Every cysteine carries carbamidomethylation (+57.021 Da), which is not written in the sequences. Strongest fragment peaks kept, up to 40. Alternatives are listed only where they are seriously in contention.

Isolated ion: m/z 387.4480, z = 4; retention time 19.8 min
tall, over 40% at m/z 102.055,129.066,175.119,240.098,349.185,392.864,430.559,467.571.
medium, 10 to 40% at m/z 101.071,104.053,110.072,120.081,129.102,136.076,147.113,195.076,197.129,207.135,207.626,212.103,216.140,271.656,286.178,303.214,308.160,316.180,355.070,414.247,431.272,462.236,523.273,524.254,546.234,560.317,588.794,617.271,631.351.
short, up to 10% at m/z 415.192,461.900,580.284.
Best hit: EQLMREEAEQKR
Probability: 0.99
Formula: C62H107N21O23S | Precursor error: +3.8 ppm | Bond coverage: 8 of 11 | From protein: Caprin-1 (CAPRIN1, Q14444) | Protein positions: 134-145 | Stretches of unproven order: E1-Q2, R5-E7
What each peak is: 101.07 (imm Q); 102.06 (a1); 104.05 (imm M); 175.12 (y1); 207.63 (y3-NH3^2+); 216.14 (y3^2+); 240.10 (b2-H2O); 271.66 (y4-H2O^2+); 303.21 (y2); 316.18 (y5^2+); 349.19 (y8^3+); 392.86 (y9^3+); 414.25 (y3-NH3); 415.19 (int REE); 430.56 (y10^3+); 431.27 (y3); 523.27 (y8^2+); 546.23 (int MREE); 560.32 (y4); 580.28 (y9-NH3^2+); 588.79 (y9^2+); 631.35 (y5)

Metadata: This sample is of Homo sapiens origin. The sample: strain: HEK293T; medium: DMEM with 10% fetal calf serum and 2 mM glutamine; method: Q Exactive, HCD, label-free. For digestion, trypsin was used. Dissociation method: HCD.